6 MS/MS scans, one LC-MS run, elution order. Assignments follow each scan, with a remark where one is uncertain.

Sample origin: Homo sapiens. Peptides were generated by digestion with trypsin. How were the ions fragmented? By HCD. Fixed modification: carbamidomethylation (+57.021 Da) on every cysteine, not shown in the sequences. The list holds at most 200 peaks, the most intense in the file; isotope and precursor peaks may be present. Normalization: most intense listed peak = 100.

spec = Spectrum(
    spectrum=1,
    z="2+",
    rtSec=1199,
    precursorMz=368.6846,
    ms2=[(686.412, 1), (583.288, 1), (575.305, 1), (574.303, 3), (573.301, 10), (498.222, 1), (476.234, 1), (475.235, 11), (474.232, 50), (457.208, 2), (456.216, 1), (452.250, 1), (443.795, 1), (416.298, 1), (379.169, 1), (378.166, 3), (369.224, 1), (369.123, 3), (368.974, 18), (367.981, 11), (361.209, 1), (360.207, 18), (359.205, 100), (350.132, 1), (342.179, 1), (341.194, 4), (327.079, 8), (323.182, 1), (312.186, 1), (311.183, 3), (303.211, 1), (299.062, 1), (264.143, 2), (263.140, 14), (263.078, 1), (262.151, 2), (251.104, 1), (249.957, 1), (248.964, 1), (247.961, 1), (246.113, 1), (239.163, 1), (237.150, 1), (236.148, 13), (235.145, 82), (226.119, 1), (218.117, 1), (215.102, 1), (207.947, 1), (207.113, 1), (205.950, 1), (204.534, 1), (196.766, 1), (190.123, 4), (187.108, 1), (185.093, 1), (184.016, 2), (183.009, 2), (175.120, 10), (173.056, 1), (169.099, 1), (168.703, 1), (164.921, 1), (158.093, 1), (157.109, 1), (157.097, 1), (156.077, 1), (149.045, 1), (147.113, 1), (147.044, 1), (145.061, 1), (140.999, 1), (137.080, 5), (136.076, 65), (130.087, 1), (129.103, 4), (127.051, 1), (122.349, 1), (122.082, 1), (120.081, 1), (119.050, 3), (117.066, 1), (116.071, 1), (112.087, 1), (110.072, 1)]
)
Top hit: YVDPSR, very strong, 99%
Matched peaks:
m/z 175.120: y1 +R
m/z 262.151: y2 +S
m/z 359.205: y3 +P
m/z 474.232: y4 +D
m/z 573.301: y5 +V
m/z 263.140: b2 +YV
m/z 378.166: b3 +D
m/z 157.109: y1-18
m/z 158.093: y1-17
m/z 341.194: y3-18
m/z 342.179: y3-17
m/z 457.208: b4-18
m/z 235.145: a2
m/z 157.097: internal PS-28
m/z 185.093: internal PS
m/z 187.108: internal VD-28
m/z 215.102: internal VD
m/z 112.087: immonium R-17
m/z 136.076: immonium Y
m/z 137.080: immonium Y 13C
m/z 236.148: a2 13C
m/z 237.150: a2 13C2
m/z 264.143: b2 13C
m/z 360.207: y3 13C
m/z 361.209: y3 13C2
m/z 379.169: b3 13C
m/z 475.235: y4 13C
m/z 476.234: y4 13C2
m/z 574.303: y5 13C
m/z 575.305: y5 13C2

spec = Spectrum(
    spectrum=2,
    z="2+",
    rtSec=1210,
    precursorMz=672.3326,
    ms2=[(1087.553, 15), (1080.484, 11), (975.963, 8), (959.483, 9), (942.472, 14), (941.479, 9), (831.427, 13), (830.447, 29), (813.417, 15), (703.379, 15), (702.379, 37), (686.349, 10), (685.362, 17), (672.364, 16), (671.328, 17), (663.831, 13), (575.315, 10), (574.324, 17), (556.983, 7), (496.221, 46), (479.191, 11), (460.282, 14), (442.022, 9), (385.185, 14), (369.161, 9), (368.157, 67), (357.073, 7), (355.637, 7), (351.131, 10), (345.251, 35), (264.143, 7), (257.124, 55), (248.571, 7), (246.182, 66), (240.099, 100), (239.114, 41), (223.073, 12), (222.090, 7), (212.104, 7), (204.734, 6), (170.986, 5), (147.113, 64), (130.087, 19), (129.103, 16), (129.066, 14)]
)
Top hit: QQQQQ[+0.9840]QNDVVK, moderate, 80%; or QQQQ[+0.9840]QQNDVVK, very weak, 15%
Matched peaks, taking the likeliest candidate:
m/z 147.113: y1 +K
m/z 246.182: y2 +V
m/z 345.251: y3 +V
m/z 460.282: y4 +D
m/z 574.324: y5 +N
m/z 702.379: y6 +Q
m/z 831.427: y7 +Q[+0.9840]
m/z 959.483: y8 +Q
m/z 1087.553: y9 +Q
m/z 257.124: b2 +QQ
m/z 385.185: b3 +Q
m/z 129.103: y1-18
m/z 130.087: y1-17
m/z 685.362: y6-17
m/z 813.417: y7-18
m/z 941.479: y8-18
m/z 942.472: y8-17
m/z 239.114: b2-18
m/z 240.099: b2-17
m/z 368.157: b3-17
m/z 496.221: b4-17
m/z 1080.484: b9-18
m/z 663.831: p-17^2+
m/z 369.161: b3-17 13C
m/z 703.379: y6 13C

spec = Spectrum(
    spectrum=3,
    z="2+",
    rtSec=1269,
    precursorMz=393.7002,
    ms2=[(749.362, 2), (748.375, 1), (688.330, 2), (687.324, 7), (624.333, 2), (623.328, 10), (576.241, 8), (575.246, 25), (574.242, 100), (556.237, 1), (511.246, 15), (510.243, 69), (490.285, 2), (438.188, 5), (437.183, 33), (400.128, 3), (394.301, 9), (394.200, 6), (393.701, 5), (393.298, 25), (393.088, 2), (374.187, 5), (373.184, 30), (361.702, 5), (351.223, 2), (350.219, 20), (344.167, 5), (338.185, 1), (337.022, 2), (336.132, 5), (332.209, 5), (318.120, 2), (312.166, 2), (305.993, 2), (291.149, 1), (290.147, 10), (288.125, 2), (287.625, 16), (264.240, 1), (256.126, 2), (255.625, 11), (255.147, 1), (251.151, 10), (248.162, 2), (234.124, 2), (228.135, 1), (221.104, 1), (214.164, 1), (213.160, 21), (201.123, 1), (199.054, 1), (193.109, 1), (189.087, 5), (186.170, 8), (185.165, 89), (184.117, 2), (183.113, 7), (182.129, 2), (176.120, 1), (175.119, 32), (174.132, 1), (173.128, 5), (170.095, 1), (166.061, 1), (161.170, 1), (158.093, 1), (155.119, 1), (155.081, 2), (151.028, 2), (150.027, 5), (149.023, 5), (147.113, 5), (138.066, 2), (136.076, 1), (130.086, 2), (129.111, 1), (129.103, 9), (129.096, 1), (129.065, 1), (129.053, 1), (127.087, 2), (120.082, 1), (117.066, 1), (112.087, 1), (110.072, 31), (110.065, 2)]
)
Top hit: VLHM[+15.9949]DR, very strong, 98%
Matched peaks:
m/z 175.119: y1 +R
m/z 290.147: y2 +D
m/z 437.183: y3 +M[+15.9949]
m/z 574.242: y4 +H
m/z 287.625: y4^2+
m/z 687.324: y5 +L
m/z 344.167: y5^2+
m/z 213.160: b2 +VL
m/z 350.219: b3 +H
m/z 158.093: y1-17
m/z 373.184: y3-64
m/z 510.243: y4-64
m/z 556.237: y4-18
m/z 255.625: y4-64^2+
m/z 623.328: y5-64
m/z 312.166: y5-64^2+
m/z 332.209: b3-18
m/z 185.165: a2
m/z 361.702: p-64^2+
m/z 393.701: p^2+
m/z 251.151: internal LH
m/z 400.128: internal HM[+15.9949]D
m/z 110.072: immonium H
m/z 112.087: immonium R-17
m/z 186.170: a2 13C
m/z 214.164: b2 13C
m/z 256.126: y4-64^2+ 13C
m/z 288.125: y4^2+ 13C
m/z 291.149: y2 13C
m/z 351.223: b3 13C
m/z 374.187: y3-64 13C
m/z 438.188: y3 13C
m/z 511.246: y4-64 13C
m/z 575.246: y4 13C
m/z 624.333: y5-64 13C
m/z 688.330: y5 13C

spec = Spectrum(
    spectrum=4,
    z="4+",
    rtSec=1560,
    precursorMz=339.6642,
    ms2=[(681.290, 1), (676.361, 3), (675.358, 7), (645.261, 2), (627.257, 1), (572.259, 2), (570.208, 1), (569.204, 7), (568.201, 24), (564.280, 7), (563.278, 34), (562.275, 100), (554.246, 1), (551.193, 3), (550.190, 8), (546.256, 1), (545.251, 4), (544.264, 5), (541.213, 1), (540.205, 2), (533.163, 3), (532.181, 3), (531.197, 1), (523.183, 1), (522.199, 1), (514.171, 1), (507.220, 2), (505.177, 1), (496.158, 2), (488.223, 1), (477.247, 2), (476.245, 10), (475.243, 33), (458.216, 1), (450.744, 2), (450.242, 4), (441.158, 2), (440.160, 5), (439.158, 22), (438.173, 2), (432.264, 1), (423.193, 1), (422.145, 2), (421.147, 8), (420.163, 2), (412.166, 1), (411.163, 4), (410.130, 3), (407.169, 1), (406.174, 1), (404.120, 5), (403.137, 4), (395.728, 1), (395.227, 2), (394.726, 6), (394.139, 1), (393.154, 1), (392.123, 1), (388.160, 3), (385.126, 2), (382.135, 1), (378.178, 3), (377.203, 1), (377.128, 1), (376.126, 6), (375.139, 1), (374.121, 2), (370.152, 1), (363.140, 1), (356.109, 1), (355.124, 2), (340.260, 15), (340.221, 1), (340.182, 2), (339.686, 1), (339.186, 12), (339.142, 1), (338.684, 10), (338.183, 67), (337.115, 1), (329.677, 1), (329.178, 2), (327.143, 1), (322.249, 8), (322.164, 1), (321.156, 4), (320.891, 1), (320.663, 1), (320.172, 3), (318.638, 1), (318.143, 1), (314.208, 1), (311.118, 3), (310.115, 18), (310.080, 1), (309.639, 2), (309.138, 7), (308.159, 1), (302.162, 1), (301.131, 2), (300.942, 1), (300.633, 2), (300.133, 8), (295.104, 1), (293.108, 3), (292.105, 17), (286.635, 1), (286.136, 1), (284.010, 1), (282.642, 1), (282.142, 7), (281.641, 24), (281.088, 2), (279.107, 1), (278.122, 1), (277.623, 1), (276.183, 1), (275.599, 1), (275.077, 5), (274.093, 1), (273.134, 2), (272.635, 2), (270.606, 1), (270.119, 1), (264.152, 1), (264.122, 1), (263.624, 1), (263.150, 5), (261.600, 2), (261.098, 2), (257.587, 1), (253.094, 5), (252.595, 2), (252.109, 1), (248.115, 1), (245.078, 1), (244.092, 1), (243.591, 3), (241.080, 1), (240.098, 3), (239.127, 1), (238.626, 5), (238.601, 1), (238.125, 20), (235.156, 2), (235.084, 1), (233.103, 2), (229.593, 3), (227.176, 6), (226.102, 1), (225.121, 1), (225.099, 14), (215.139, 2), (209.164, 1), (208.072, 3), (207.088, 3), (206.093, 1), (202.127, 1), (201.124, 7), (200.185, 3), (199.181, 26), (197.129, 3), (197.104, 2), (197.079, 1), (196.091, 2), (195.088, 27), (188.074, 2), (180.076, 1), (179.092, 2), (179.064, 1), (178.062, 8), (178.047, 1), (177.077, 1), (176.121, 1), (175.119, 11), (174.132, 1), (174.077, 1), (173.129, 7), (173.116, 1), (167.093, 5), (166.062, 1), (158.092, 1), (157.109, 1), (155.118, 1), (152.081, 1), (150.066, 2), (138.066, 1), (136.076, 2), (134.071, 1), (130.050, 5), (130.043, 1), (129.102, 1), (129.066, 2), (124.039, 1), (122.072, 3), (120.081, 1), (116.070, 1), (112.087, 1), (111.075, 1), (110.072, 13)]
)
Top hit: GHDEELISHYR, very strong, 99%
Matched peaks:
m/z 175.119: y1 +R
m/z 475.243: y3 +HY
m/z 238.125: y3^2+
m/z 562.275: y4 +S
m/z 281.641: y4^2+
m/z 675.358: y5 +I
m/z 394.726: y6^2+ +L
m/z 195.088: b2 +GH
m/z 310.115: b3 +D
m/z 439.158: b4 +E
m/z 568.201: b5 +E
m/z 681.290: b6 +L
m/z 157.109: y1-18
m/z 158.092: y1-17
m/z 320.172: y2-18
m/z 321.156: y2-17
m/z 458.216: y3-17
m/z 544.264: y4-18
m/z 545.251: y4-17
m/z 272.635: y4-18^2+
m/z 329.178: y5-18^2+
m/z 450.242: y7-18^2+
m/z 177.077: b2-18
m/z 292.105: b3-18
m/z 421.147: b4-18
m/z 550.190: b5-18
m/z 275.599: b5-18^2+
m/z 167.093: a2
m/z 411.163: a4
m/z 540.205: a5
m/z 173.129: internal IS-28
m/z 197.104: internal SH-28
m/z 199.181: internal LI-28
m/z 201.124: internal IS
m/z 207.088: internal SH-18
m/z 225.099: internal SH
m/z 227.176: internal LI
m/z 245.078: internal DE
m/z 253.094: internal HD
m/z 273.134: internal HY-28
m/z 301.131: internal HY
m/z 314.208: internal LIS
m/z 338.183: internal ISH
m/z 356.109: internal DEE-18
m/z 370.152: internal SHY-18
m/z 374.121: internal DEE
m/z 382.135: internal HDE
m/z 388.160: internal SHY
m/z 110.072: immonium H
m/z 112.087: immonium R-17
m/z 136.076: immonium Y
m/z 111.075: immonium H 13C
m/z 174.132: internal IS-28 13C
m/z 176.121: y1 13C
m/z 196.091: b2 13C
m/z 200.185: internal LI-28 13C
m/z 202.127: internal IS 13C
m/z 226.102: internal SH 13C
m/z 238.626: y3^2+ 13C
m/z 239.127: y3^2+ 13C2
m/z 282.142: y4^2+ 13C
m/z 282.642: y4^2+ 13C2
m/z 293.108: b3-18 13C
m/z 311.118: b3 13C
m/z 329.677: y5-18^2+ 13C
m/z 339.186: internal ISH 13C
m/z 395.227: y6^2+ 13C
m/z 395.728: y6^2+ 13C2
m/z 412.166: a4 13C
m/z 440.160: b4 13C
m/z 450.744: y7-18^2+ 13C
m/z 476.245: y3 13C
m/z 477.247: y3 13C2
m/z 541.213: a5 13C
m/z 546.256: y4-17 13C
m/z 551.193: b5-18 13C
m/z 563.278: y4 13C
m/z 564.280: y4 13C2
m/z 569.204: b5 13C
m/z 570.208: b5 13C2
m/z 676.361: y5 13C

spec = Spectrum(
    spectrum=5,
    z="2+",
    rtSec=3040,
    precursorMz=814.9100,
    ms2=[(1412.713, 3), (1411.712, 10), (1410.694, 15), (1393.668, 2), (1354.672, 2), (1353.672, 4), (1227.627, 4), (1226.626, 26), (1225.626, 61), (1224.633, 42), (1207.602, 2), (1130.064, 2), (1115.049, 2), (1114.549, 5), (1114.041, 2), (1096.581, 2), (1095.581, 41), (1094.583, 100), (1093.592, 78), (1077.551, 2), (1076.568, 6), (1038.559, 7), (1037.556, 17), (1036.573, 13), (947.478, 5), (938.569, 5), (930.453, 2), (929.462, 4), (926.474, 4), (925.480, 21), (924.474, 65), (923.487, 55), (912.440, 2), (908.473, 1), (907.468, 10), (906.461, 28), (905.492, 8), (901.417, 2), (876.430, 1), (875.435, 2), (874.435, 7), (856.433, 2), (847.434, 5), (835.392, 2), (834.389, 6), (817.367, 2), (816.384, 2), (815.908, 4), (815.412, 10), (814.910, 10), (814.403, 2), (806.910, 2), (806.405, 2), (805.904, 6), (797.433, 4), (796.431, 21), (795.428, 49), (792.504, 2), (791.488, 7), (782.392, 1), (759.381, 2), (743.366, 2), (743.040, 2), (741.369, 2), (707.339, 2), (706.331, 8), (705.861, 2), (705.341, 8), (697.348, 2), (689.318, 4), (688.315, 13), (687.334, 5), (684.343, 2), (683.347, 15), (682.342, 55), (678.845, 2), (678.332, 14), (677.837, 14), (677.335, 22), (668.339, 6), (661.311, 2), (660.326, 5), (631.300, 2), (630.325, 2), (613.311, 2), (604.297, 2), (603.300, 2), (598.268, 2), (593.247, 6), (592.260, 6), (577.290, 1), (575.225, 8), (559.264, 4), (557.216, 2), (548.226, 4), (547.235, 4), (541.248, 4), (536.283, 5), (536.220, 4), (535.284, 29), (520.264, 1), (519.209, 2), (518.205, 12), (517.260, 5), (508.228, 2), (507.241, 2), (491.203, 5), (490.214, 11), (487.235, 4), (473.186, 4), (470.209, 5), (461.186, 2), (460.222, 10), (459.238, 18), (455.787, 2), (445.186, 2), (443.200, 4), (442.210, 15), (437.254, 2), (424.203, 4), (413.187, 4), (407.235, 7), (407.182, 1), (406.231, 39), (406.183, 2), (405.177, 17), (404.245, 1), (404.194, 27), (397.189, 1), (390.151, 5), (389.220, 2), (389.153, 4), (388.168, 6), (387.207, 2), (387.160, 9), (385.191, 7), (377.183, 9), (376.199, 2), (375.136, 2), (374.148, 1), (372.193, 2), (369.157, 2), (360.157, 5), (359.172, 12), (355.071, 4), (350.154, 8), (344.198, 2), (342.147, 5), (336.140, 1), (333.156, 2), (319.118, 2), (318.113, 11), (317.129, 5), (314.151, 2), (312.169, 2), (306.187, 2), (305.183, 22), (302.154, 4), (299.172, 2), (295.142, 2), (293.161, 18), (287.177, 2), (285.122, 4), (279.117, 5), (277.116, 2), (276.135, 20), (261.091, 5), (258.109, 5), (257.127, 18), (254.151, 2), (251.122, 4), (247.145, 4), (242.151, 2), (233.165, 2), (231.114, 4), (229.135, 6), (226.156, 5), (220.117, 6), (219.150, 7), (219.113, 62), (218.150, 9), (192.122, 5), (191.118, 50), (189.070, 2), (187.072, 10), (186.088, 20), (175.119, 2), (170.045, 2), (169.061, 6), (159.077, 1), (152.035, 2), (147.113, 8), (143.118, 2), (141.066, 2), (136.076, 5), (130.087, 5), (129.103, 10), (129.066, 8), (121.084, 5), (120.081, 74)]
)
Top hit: FAGQ[+0.9840]MGIQLFETSAK, strong, 85%; or other, very weak, 15%
Matched peaks:
m/z 147.113: y1 +K
m/z 218.150: y2 +A
m/z 305.183: y3 +S
m/z 406.231: y4 +T
m/z 682.342: y6 +FE
m/z 795.428: y7 +L
m/z 923.487: y8 +Q
m/z 1036.573: y9 +I
m/z 1093.592: y10 +G
m/z 1224.633: y11 +M
m/z 1353.672: y12 +Q[+0.9840]
m/z 677.335: y12^2+
m/z 1410.694: y13 +G
m/z 705.861: y13^2+
m/z 741.369: y14^2+ +A
m/z 219.113: b2 +FA
m/z 276.135: b3 +G
m/z 405.177: b4 +Q[+0.9840]
m/z 536.220: b5 +M
m/z 593.247: b6 +G
m/z 706.331: b7 +I
m/z 834.389: b8 +Q
m/z 947.478: b9 +L
m/z 129.103: y1-18
m/z 130.087: y1-17
m/z 517.260: y5-18
m/z 906.461: y8-17
m/z 1076.568: y10-17
m/z 1207.602: y11-17
m/z 668.339: y12-18^2+
m/z 697.348: y13-17^2+
m/z 518.205: b5-18
m/z 575.225: b6-18
m/z 688.315: b7-18
m/z 929.462: b9-18
m/z 930.453: b9-17
m/z 191.118: a2
m/z 377.183: a4
m/z 508.228: a5
m/z 678.332: a7
m/z 805.904: p-18^2+
m/z 814.910: p^2+
m/z 129.066: internal AG
m/z 141.066: internal SA-18
m/z 159.077: internal SA
m/z 187.072: internal GQ[+0.9840]
m/z 189.070: internal MG
m/z 242.151: internal IQ
m/z 258.109: internal AGQ[+0.9840]
m/z 261.091: internal Q[+0.9840]M
m/z 299.172: internal GIQ
m/z 302.154: internal MGI
m/z 318.113: internal GQ[+0.9840]M
m/z 375.136: internal GQ[+0.9840]MG
m/z 389.153: internal AGQ[+0.9840]M
m/z 389.220: internal QLF
m/z 120.081: immonium F
m/z 121.084: immonium F 13C
m/z 192.122: a2 13C
m/z 220.117: b2 13C
m/z 306.187: y3 13C
m/z 319.118: internal GQ[+0.9840]M 13C
m/z 406.183: b4 13C
m/z 407.235: y4 13C
m/z 519.209: b5-18 13C
m/z 677.837: y12^2+ 13C
m/z 683.347: y6 13C
m/z 689.318: b7-18 13C
m/z 707.339: b7 13C
m/z 796.431: y7 13C
m/z 797.433: y7 13C2
m/z 806.405: p-18^2+ 13C
m/z 806.910: p-18^2+ 13C2
m/z 815.412: p^2+ 13C
m/z 815.908: p^2+ 13C2
m/z 835.392: b8 13C
m/z 907.468: y8-17 13C
m/z 908.473: y8-17 13C2
m/z 1354.672: y12 13C

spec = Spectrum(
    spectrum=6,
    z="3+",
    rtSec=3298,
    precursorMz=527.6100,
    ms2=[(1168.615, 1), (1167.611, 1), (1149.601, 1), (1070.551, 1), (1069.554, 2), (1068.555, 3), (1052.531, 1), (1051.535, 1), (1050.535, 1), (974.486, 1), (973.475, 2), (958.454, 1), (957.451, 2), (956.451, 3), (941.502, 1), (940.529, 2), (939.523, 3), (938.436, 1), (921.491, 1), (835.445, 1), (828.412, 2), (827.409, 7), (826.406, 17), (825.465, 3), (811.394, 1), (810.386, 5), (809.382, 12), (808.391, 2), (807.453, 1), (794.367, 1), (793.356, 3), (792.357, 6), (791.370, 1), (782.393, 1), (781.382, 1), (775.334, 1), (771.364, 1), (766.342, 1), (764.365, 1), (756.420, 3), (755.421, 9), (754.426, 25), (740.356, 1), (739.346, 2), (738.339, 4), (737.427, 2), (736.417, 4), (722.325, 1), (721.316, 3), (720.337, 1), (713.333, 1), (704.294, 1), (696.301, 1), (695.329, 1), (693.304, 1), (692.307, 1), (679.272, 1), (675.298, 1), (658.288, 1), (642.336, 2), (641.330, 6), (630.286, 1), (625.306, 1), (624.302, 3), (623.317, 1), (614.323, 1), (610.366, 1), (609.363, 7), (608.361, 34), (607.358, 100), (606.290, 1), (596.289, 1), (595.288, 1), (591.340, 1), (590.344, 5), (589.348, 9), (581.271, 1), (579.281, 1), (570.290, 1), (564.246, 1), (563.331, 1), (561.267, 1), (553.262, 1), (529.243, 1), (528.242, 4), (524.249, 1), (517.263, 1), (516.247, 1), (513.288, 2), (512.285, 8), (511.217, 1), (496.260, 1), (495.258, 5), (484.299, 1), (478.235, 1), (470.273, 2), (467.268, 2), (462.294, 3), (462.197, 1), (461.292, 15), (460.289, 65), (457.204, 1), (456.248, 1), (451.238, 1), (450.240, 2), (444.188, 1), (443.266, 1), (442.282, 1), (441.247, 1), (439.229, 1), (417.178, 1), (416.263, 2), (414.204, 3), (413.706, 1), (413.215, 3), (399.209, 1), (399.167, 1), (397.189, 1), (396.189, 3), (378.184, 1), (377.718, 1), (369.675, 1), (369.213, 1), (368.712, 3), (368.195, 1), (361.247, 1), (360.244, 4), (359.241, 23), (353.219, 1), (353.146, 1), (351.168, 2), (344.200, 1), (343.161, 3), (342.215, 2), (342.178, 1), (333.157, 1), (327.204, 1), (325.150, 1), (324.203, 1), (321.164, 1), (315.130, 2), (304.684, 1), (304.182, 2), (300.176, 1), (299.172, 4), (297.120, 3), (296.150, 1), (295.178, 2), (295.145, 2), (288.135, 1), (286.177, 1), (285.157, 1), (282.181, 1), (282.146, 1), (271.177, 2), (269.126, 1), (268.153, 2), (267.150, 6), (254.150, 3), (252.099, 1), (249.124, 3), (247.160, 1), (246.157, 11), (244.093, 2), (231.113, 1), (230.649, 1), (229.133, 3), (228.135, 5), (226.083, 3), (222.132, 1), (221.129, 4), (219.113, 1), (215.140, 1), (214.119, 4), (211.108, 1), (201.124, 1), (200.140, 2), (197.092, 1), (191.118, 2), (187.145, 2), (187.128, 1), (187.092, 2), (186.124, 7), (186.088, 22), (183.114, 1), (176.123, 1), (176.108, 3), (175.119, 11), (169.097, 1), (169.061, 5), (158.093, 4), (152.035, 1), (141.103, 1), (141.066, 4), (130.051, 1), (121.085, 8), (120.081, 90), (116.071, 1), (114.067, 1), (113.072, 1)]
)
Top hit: ANINVENAFFTLAR with an M+1 precursor, strong, 90%
Matched peaks:
m/z 175.119: y1 +R
m/z 246.157: y2 +A
m/z 359.241: y3 +L
m/z 460.289: y4 +T
m/z 230.649: y4^2+
m/z 607.358: y5 +F
m/z 304.182: y5^2+
m/z 754.426: y6 +F
m/z 377.718: y6^2+
m/z 825.465: y7 +A
m/z 1068.555: y9 +EN
m/z 1167.611: y10 +V
m/z 186.088: b2 +AN
m/z 299.172: b3 +I
m/z 413.215: b4 +N
m/z 512.285: b5 +V
m/z 641.330: b6 +E
m/z 826.406: b8 +NA
m/z 973.475: b9 +F
m/z 229.133: y2-17
m/z 342.215: y3-17
m/z 442.282: y4-18
m/z 443.266: y4-17
m/z 589.348: y5-18
m/z 295.178: y5-18^2+
m/z 736.417: y6-18
m/z 368.712: y6-18^2+
m/z 807.453: y7-18
m/z 921.491: y8-18
m/z 1050.535: y9-18
m/z 1149.601: y10-18
m/z 169.061: b2-17
m/z 282.146: b3-17
m/z 396.189: b4-17
m/z 495.258: b5-17
m/z 623.317: b6-18
m/z 624.302: b6-17
m/z 738.339: b7-17
m/z 808.391: b8-18
m/z 809.382: b8-17
m/z 956.451: b9-17
m/z 158.093: a2
m/z 271.177: a3
m/z 186.124: internal NV-28
m/z 187.145: internal TL-28
m/z 191.118: internal AF-28
m/z 200.140: internal NI-28
m/z 214.119: internal NV
m/z 215.140: internal TL
m/z 219.113: internal AF
m/z 221.129: internal FT-28
m/z 226.083: internal EN-18
m/z 228.135: internal NI
m/z 231.113: internal FT-18
m/z 244.093: internal EN
m/z 249.124: internal FT
m/z 267.150: internal FF-28
m/z 286.177: internal TLA
m/z 295.145: internal FF
m/z 297.120: internal ENA-18
m/z 315.130: internal ENA
m/z 325.150: internal NVE-18
m/z 327.204: internal INV
m/z 333.157: internal NAF
m/z 342.178: internal NIN
m/z 343.161: internal NVE
m/z 441.247: internal NINV
m/z 456.248: internal INVE
m/z 457.204: internal NVEN
m/z 462.197: internal ENAF
m/z 120.081: immonium F
m/z 121.085: immonium F 13C
m/z 176.123: y1 13C
m/z 187.092: b2 13C
m/z 187.128: internal NV-28 13C
m/z 222.132: internal FT-28 13C
m/z 247.160: y2 13C
m/z 268.153: internal FF-28 13C
m/z 296.150: internal FF 13C
m/z 300.176: b3 13C
m/z 304.684: y5^2+ 13C
m/z 360.244: y3 13C
m/z 361.247: y3 13C2
m/z 369.213: y6-18^2+ 13C
m/z 397.189: b4-17 13C
m/z 461.292: y4 13C
m/z 462.294: y4 13C2
m/z 496.260: b5-17 13C
m/z 513.288: b5 13C
m/z 608.361: y5 13C
m/z 609.363: y5 13C2
m/z 610.366: y5 13C3
m/z 625.306: b6-17 13C
m/z 642.336: b6 13C
m/z 737.427: y6-18 13C
m/z 739.346: b7-17 13C
m/z 740.356: b7-17 13C2
m/z 810.386: b8-17 13C
m/z 811.394: b8-17 13C2
m/z 827.409: b8 13C
m/z 828.412: b8 13C2
m/z 957.451: b9-17 13C
m/z 958.454: b9-17 13C2
m/z 974.486: b9 13C
m/z 1051.535: y9-18 13C
m/z 1052.531: y9-18 13C2
m/z 1069.554: y9 13C
m/z 1070.551: y9 13C2
m/z 1168.615: y10 13C